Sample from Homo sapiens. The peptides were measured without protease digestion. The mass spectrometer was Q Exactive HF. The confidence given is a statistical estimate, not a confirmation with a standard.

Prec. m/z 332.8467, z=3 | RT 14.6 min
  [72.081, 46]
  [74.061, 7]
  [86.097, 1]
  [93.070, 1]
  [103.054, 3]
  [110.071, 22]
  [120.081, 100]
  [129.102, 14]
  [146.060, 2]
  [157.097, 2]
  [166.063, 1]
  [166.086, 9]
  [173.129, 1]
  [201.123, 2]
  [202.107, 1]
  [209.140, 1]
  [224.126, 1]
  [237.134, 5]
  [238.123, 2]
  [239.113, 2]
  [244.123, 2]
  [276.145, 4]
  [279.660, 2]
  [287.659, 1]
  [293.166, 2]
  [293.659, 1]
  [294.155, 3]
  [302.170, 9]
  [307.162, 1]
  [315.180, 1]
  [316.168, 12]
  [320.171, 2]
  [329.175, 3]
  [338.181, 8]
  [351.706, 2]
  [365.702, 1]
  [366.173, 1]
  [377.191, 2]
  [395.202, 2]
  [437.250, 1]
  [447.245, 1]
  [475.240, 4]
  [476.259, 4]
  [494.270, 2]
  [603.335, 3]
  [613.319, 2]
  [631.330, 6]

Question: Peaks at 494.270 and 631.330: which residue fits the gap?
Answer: Between the peaks lies a gap of 137.060, matching histidine (H), for which the residue mass is 137.059.

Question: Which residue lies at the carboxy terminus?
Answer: F (phenylalanine).

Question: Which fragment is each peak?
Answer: y1+ 166.086, b2+ 157.097, b3+ 294.155, b4+ 395.202, b5+ 494.270, b6+ 631.330, b6++ 316.168, b7++ 365.702, b3-H2O+ 276.145, b4-H2O+ 377.191, b5-H2O+ 476.259, b6-H2O+ 613.319, b6-H2O++ 307.162, a2+ 129.102, a6+ 603.335, internal TV-CO 173.129, internal TV 201.123, internal VH-CO 209.140, internal VH 237.134, internal HT 239.113, internal VHT-H2O 320.171, internal VHT 338.181, internal VHTV 437.250, internal HTVH 475.240, imm V 72.081, imm T 74.061, imm H 110.071, imm F 120.081

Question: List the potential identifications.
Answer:
1. GVHTVHVTF [secure]

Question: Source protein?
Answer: Filamin-A (FLNA, P21333), residues 452 to 460.

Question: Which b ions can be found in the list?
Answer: b2, b3, b4, b5, b6 and b7.

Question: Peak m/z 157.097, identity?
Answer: The annotation at m/z 157.097 is b2+, which stands for the first 2 residues (GV), charge 1+.